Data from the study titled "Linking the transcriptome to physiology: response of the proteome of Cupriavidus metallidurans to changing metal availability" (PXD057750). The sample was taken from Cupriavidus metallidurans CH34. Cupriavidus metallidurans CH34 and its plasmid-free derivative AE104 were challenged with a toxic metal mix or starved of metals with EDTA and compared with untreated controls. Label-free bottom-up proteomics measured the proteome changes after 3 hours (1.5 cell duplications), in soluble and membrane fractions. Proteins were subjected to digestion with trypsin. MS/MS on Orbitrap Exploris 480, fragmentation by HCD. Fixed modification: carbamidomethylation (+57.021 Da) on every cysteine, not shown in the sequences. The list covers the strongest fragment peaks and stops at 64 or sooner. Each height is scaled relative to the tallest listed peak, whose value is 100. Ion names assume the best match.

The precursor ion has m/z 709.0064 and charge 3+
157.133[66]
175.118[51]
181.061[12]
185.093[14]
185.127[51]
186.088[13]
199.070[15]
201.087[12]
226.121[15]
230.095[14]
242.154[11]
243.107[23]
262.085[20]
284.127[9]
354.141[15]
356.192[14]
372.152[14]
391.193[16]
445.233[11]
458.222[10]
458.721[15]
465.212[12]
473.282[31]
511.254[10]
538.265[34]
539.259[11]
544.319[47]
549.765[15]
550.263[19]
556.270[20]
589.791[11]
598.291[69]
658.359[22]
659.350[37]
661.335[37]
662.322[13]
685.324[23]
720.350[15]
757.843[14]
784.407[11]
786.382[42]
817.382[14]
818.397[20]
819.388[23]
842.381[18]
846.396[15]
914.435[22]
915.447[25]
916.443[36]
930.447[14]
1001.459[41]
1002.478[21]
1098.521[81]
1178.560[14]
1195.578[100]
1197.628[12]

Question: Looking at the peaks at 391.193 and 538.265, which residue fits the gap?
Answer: A residue mass of 147.068, that of phenylalanine (F), matches the observed gap of 147.072.

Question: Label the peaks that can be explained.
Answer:
y1	175.118
y3	391.193
y4	538.265
y5	685.324
y6	786.382
y7	914.435
y8	1001.459
y9	1098.521
y9(2+)	549.765
y10	1195.578
y10(2+)	598.291
b2	185.127
b6	556.270
b9	930.447
y10-17	1178.560
a2	157.133
int PS	185.093
int GQ	186.088
int AE	201.087
int GGQ	243.107
int NM[Oxidation]	262.085
int QIN	356.192
int EGGQ	372.152
int PPSQT	511.254
y9(2+) isotope	550.263

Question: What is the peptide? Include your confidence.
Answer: LAEGGQINM[Oxidation]PPSQTFFSER
Probability correct: 0.99

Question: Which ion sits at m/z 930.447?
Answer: Assignment for m/z 930.447: b9, i.e. the first 9 residues (LAEGGQINM), charge 1+.

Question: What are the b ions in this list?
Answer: b2, b6 and b9.